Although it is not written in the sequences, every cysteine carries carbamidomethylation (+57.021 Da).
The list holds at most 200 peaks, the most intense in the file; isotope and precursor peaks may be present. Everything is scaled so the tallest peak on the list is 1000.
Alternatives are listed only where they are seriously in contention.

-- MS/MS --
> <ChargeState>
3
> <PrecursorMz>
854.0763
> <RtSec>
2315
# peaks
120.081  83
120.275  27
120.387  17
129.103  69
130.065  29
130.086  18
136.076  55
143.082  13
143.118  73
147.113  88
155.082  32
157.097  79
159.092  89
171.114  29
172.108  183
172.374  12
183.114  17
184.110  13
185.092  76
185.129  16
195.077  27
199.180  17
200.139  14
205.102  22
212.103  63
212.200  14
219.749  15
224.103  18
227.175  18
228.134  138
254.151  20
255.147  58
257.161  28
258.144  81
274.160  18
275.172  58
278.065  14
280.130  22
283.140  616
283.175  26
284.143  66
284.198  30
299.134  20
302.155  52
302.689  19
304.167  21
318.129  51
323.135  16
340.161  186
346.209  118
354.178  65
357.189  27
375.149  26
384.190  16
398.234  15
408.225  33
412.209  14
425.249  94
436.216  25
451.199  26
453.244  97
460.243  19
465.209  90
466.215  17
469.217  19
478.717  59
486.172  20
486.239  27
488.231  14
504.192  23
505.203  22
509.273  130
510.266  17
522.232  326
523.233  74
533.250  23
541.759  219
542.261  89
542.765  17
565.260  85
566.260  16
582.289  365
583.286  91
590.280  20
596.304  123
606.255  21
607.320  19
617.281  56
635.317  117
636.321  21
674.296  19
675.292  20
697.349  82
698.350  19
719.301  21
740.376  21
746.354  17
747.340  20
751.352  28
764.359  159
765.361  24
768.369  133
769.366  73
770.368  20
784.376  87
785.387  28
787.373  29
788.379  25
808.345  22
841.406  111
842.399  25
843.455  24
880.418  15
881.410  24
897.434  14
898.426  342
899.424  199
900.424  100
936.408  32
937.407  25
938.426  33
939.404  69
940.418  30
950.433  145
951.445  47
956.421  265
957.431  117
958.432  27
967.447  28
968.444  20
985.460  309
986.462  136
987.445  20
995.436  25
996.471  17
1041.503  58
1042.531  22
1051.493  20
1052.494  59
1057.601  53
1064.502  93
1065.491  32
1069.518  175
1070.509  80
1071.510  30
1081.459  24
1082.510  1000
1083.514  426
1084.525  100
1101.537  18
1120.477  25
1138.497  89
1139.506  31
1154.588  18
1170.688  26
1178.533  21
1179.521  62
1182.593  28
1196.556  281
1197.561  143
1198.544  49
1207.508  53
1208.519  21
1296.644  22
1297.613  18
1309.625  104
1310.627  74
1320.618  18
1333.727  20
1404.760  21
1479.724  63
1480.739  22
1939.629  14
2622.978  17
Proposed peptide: [Gln->pyro-Glu]-QAPGQGLEWMGIINPSGGSTSYAQK
P(correct): 99%
Next best: n/a
PTMs: cyclisation to pyroglutamate on the N-terminus
Error: +0.3 ppm
Matched intensity: 72%
Backbone bonds with an ion: 21 of 24
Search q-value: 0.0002
Organism: Homo sapiens
Measured neutral mass: 2559.207 Da
Residues whose order the peaks leave open: Q1-P3, G4-Q5
What each peak is: y1 at 147.11 | y2 at 275.17 | y3 at 346.21 | y4 at 509.27 | y5 at 596.30 | y6 at 697.35 | y7 at 784.38 | y8 at 841.41 | y9 at 898.43 | y10 at 985.46 | y11 at 1082.51 | y11^2+ at 541.76 | y12 at 1196.56 | y13 at 1309.63 | y15 at 1479.72 | y15^2+ at 740.38 | b3 at 280.13 | b5 at 465.21 | b6 at 522.23 | b7 at 635.32 | b8 at 764.36 | b9 at 950.43 | b11 at 1138.50 | y1-H2O at 129.10 | y1-NH3 at 130.09 | y2-H2O at 257.16 | y2-NH3 at 258.14 | y9-H2O at 880.42 | y9-NH3 at 881.41 | y10-H2O at 967.45 | y11-H2O at 1064.50 | y11-NH3 at 1065.49 | y11-NH3^2+ at 533.25 | y12-H2O at 1178.53 | y12-NH3 at 1179.52 | b6-NH3 at 505.20 | b8-H2O at 746.35 | b8-NH3 at 747.34 | b11-H2O at 1120.48 | a2 at 155.08 | a7 at 607.32 | internal GL-CO at 143.12 | internal PS-CO at 157.10 | internal GL at 171.11 | internal NP-CO at 184.11 | internal PS at 185.09 | internal II-CO at 199.18 | internal IN-CO at 200.14 | internal NP at 212.10 | internal II at 227.18 | internal IN at 228.13 | internal PGQ at 283.14 | internal GII at 284.20 | internal NPS at 299.13 | internal MGI at 302.16 | internal WM at 318.13 | internal PGQG at 340.16 | internal APGQ at 354.18 | internal WMG at 375.15 | internal PGQGL at 453.24 | internal WMGI at 488.23 | internal EWMG at 504.19 | internal PGQGLE at 582.29 | immonium Y at 136.08 | immonium W at 159.09 | internal PGQ 13C at 284.14 | b5 13C at 466.22 | b6 13C at 523.23 | y11^2+ 13C at 542.26 | y11^2+ 13C2 at 542.77 | b7 13C at 636.32 | y6 13C at 698.35 | b8 13C at 765.36 | y9 13C at 899.42 | y9 13C2 at 900.42 | b9 13C at 951.45 | y10-H2O 13C at 968.44 | y10 13C at 986.46 | y11 13C at 1083.51 | y11 13C2 at 1084.53 | b11 13C at 1139.51 | y12 13C at 1197.56 | y13 13C at 1310.63 | y15 13C at 1480.74

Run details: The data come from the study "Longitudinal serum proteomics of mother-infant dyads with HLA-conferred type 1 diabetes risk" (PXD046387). Species sampled: Homo sapiens. Sample details: material: serum; clinical group: HLA-conferred type 1 diabetes risk. Digestion: trypsin. Fragmentation: HCD; instrument: Q Exactive HF.